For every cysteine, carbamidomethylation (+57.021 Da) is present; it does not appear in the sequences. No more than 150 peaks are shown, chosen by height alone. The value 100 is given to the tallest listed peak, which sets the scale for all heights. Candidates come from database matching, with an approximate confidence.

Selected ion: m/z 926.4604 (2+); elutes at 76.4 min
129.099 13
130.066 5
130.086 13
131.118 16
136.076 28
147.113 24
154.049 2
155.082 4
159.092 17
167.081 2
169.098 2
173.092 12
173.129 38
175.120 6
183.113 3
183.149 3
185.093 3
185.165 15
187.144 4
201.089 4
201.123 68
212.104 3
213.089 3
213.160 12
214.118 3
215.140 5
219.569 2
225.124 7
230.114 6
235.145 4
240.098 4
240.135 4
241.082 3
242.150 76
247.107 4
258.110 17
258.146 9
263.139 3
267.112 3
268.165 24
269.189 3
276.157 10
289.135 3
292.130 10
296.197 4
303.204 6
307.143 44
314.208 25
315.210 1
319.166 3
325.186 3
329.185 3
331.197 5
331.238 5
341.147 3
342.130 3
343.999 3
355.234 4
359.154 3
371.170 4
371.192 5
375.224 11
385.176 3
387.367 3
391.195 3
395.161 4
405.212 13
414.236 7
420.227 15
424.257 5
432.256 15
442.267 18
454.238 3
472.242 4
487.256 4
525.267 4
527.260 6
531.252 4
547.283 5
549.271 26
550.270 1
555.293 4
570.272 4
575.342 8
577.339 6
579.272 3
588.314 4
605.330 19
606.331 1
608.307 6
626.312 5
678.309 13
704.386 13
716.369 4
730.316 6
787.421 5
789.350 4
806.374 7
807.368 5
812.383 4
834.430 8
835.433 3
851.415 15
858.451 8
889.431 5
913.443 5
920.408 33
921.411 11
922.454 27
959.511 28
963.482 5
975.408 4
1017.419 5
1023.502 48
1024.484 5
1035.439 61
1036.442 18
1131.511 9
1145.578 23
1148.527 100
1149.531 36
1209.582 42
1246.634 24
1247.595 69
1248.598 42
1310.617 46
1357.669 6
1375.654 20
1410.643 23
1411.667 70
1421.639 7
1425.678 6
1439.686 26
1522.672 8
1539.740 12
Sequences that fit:
* SLLQYVLDNQEEICK	99%
Modifications: only the fixed ones | Chemical formula: C80H130N20O28S | Error: -1.2 ppm | Intensity explained: 53% | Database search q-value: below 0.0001 | Protein: aldehyde dehydrogenase (NAD(+)) (SMACR_05211, A0A8S8ZTR1) | Taxon: Sordaria macrospora | Order not shown by the fragments: S1-L2
Ion assignments: {"130.086": "y(1)-NH3", "136.076": "Imm-Y", "147.113": "y(1)", "173.129": "a(2)", "183.113": "b(2)-H2O", "185.165": "int(VL-CO)", "201.123": "b(2)", "213.160": "int(VL)", "230.114": "int(QE-CO)", "235.145": "int(YV-CO)", "240.098": "int(QE-H2O)", "242.150": "int(LQ)", "258.110": "int(QE)", "263.139": "int(YV)", "289.135": "y(2)-H2O", "292.130": "int(QY)", "296.197": "b(3)-H2O", "307.143": "y(2)", "314.208": "b(3)", "315.210": "b(3) isotope", "355.234": "int(LLQ)", "391.195": "int(QYV)", "405.212": "int(LQY)", "420.227": "y(3)", "424.257": "b(4)-H2O", "442.267": "b(4)", "549.271": "y(4)", "550.270": "y(4) isotope", "605.330": "b(5)", "606.331": "b(5) isotope", "678.309": "y(5)", "789.350": "y(6)-NH3", "806.374": "y(6)", "920.408": "y(7)", "921.411": "y(7) isotope", "1017.419": "y(8)-H2O", "1035.439": "y(8)", "1036.442": "y(8) isotope", "1131.511": "y(9)-NH3", "1148.527": "y(9)", "1149.531": "y(9) isotope", "1247.595": "y(10)", "1248.598": "y(10) isotope", "1410.643": "y(11)"}

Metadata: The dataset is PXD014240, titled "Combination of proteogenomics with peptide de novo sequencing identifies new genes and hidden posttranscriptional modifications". Taxon: Sordaria macrospora. The sample: strain: R19027 (wild type); genotype: wild type; genome: PRJNA391581; material: mycelium; time: 7 days; medium: BMM liquid medium; method: trypsin digestion, pH 8. The peptides result from digestion with trypsin.